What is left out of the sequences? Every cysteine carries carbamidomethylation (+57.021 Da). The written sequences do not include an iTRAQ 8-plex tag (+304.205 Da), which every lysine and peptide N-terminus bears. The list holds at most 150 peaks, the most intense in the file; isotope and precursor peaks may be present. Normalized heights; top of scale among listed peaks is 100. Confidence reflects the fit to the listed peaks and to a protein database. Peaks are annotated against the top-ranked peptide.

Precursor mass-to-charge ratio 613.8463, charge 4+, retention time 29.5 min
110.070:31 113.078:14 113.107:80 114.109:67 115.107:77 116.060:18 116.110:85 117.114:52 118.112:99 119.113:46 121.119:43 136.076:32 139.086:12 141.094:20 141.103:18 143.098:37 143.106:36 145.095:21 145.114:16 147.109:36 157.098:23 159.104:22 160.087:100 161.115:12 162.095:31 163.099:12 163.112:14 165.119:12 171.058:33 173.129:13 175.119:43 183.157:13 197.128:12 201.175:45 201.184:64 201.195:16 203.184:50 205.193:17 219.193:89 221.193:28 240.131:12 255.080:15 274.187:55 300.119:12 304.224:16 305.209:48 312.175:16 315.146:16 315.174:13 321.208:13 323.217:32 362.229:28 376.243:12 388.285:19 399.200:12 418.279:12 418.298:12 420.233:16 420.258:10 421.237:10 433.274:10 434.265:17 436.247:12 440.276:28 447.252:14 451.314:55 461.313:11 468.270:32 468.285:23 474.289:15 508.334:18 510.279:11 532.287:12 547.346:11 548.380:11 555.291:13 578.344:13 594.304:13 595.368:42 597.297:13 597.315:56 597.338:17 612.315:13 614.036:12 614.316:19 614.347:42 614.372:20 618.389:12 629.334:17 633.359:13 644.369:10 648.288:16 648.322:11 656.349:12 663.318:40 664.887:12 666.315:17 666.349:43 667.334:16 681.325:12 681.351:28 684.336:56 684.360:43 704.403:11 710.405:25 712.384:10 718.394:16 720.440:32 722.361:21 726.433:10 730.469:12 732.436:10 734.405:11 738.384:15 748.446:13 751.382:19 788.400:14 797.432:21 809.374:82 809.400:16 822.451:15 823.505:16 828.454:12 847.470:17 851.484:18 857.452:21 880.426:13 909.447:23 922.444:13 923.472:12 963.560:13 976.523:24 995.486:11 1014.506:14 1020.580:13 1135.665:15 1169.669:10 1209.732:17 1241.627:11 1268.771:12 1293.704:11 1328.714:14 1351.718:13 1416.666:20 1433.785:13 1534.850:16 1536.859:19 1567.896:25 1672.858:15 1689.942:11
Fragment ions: 113.107 is tag reporter | 114.109 is tag reporter | 115.107 is tag reporter | 116.110 is tag reporter | 117.114 is tag reporter | 118.112 is tag reporter | 119.113 is tag reporter | 121.119 is tag reporter | 136.076 is imm Y | 305.209 is cleaved tag | 440.276 is a1 | 451.314 is y1 | 468.270 is b1 | 508.334 is y2 | 578.344 is y3-NH3 | 595.368 is y3 | 597.315 is b2 | 656.349 is a3 | 666.349 is b3-H2O | 684.360 is b3 | 710.405 is y4 | 720.440 is y8++ | 797.432 is b4 | 828.454 is y10++ | 995.486 is b6-H2O | 1536.859 is y9-H2O
Leading candidate: YESLTDPSKLDSGK
ID confidence: confident
Mods: only the fixed ones; Formula: C87[13C]21H178N25[15N]3O35; Precursor mass error: -2.6 ppm; Intensity explained: 31%; Cleavages seen: 9 of 13; Residues whose order the peaks leave open: T5-D6, P7-L10

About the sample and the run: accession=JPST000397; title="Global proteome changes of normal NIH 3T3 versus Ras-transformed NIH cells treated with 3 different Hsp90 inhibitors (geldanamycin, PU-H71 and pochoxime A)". The sample was taken from Mus musculus. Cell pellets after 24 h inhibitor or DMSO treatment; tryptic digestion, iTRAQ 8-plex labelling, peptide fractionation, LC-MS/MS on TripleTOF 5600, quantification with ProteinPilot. Digestion of the proteins employed trypsin. Spectra were acquired on TripleTOF 5600.